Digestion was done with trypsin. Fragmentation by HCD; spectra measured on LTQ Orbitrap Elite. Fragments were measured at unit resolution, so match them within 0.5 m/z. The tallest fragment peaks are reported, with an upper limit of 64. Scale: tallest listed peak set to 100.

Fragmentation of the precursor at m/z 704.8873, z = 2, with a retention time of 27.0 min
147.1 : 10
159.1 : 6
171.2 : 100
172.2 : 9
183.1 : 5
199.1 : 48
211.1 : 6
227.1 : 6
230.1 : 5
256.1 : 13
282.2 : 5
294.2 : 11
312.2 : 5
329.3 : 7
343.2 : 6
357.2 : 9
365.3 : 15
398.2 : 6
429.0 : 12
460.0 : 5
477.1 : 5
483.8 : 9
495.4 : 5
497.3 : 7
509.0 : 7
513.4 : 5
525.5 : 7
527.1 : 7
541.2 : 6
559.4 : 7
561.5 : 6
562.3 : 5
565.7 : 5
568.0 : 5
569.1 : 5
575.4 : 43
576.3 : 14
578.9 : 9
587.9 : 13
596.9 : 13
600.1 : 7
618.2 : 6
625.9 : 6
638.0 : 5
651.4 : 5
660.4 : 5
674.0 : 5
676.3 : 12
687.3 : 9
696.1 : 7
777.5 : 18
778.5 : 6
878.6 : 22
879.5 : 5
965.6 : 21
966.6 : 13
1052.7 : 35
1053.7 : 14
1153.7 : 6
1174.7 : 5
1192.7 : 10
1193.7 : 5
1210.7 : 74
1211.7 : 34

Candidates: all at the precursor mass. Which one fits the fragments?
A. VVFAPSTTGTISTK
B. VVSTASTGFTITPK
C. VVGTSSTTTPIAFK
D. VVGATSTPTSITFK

Best fit: C
Matched b and y ion counts: 3 for A, 5 for B, 15 for C and 7 for D.

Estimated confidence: near certain
Peak annotations:
y1	147.1
a2	171.2
b2	199.1
b3	256.1
y2	294.2
a4	329.3
b4	357.2
y3	365.3
b6-H2O	513.4
y5	575.4
y5 iso1	576.3
y12-H2O 2+	596.9
y6	676.3
y7	777.5
y7 iso1	778.5
y8	878.6
y8 iso1	879.5
y9	965.6
y9 iso1	966.6
y10	1052.7
y10 iso1	1053.7
y11	1153.7
y12-H2O	1192.7
y12	1210.7
y12 iso1	1211.7